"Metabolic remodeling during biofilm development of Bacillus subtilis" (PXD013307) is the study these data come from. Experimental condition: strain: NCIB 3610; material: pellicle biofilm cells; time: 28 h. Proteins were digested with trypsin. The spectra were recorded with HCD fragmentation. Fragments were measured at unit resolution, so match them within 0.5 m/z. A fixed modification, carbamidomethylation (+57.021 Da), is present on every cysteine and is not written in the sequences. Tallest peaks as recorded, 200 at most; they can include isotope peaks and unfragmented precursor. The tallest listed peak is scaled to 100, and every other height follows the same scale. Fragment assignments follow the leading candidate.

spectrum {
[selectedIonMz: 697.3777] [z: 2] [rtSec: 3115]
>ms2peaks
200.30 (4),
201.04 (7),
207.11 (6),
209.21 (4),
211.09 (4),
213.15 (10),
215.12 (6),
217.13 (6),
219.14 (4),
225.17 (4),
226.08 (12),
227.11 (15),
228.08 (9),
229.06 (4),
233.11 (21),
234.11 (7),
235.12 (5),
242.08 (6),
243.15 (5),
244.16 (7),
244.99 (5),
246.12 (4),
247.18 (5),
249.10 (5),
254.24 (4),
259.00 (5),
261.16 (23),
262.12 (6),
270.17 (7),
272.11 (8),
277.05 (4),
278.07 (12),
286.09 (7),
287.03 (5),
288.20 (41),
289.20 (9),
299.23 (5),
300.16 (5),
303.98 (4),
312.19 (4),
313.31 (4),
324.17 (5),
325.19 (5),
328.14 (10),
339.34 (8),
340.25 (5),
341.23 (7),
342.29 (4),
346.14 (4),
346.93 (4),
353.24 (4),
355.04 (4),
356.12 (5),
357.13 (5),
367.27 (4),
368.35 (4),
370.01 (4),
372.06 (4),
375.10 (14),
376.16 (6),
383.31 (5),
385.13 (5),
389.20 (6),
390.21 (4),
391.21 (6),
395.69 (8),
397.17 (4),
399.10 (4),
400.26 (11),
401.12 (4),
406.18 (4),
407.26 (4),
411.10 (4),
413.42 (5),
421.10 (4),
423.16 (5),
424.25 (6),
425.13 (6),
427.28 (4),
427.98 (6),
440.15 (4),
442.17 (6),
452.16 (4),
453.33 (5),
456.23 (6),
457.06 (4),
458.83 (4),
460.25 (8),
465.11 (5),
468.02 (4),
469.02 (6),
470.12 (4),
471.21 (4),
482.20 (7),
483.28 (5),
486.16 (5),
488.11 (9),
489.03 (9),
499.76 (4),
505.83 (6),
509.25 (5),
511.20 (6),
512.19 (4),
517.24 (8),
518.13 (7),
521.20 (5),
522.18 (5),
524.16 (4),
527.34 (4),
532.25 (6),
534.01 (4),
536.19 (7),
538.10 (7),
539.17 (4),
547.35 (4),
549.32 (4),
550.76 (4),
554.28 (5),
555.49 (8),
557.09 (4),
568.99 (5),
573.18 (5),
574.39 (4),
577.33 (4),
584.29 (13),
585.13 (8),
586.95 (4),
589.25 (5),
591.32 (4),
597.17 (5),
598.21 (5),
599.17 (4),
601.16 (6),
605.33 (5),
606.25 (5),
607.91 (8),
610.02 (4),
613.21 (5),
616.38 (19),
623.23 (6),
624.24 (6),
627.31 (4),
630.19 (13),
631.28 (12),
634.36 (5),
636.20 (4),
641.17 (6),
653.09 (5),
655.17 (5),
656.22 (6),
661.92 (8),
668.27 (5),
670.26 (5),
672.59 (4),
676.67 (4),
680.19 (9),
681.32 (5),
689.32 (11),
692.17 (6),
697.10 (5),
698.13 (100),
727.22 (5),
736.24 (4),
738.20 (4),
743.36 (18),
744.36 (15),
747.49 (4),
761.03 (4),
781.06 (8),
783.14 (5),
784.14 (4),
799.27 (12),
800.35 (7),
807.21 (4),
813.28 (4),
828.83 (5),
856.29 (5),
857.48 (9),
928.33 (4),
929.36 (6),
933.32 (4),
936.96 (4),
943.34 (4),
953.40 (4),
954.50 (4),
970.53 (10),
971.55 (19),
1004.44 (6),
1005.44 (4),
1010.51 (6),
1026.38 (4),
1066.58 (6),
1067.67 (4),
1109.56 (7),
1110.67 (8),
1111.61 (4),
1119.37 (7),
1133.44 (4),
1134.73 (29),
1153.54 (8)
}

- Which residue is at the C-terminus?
  Arginine (R)

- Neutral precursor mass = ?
  1392.741 Da, calculated as (m/z − 1.00728) × 2.

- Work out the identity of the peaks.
  288.20 is y2; 517.24 is y4; 630.19 is y5; 743.36 is y6; 970.53 is y8; 261.16 is b2; 424.25 is b3; 538.10 is b4; 270.17 is y2-H2O; 406.18 is b3-H2O; 521.20 is b4-NH3; 233.11 is a2

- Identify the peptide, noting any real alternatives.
    YPYNLLINDLR | 0.99

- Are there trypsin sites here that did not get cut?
  The peptide contains none.

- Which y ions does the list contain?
  y2, y4, y5, y6 and y8.